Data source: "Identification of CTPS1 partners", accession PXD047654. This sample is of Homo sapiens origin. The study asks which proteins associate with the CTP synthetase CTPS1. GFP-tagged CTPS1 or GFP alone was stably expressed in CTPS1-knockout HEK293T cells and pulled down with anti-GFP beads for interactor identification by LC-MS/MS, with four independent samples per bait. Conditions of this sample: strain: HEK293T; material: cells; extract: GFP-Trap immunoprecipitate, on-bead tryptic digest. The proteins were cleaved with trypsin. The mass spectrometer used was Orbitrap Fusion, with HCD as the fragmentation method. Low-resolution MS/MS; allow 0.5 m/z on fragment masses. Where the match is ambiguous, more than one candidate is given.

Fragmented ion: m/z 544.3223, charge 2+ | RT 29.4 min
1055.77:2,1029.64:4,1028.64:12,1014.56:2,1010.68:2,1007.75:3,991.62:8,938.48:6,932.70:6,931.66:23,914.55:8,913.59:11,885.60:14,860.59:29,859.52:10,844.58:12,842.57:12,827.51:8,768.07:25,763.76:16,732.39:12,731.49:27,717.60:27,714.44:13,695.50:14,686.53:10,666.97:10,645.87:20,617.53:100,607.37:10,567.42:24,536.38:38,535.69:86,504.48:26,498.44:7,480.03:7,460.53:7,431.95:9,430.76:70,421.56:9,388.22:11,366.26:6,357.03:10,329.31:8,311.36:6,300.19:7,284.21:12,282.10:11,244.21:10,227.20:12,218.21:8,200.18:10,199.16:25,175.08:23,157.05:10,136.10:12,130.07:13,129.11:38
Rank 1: RSLPIFQAR, confident
Chemical formula: C49H82N16O12; Precursor error: +0.2 ppm; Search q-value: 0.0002; Source protein: ATP-dependent RNA helicase DHX33 (DHX33, Q9H6R0); Residues: 72-80; Organism: Homo sapiens; Measured neutral mass: 1086.630 Da
Fragment ions:
ion	m/z
a1	129.11
y1	175.08
b2-NH3	227.20
b2	244.21
b5^2+	284.21
a3	329.31
y6^2+	366.26
parent-H2O^2+	535.69
b5	567.42
a6	686.53
b6	714.44
y6	731.49
y6 iso1	732.39
y7-NH3	827.51
b7	842.57
y7	844.58
a8	885.60
b8	913.59
y8	931.66
y8 iso1	932.70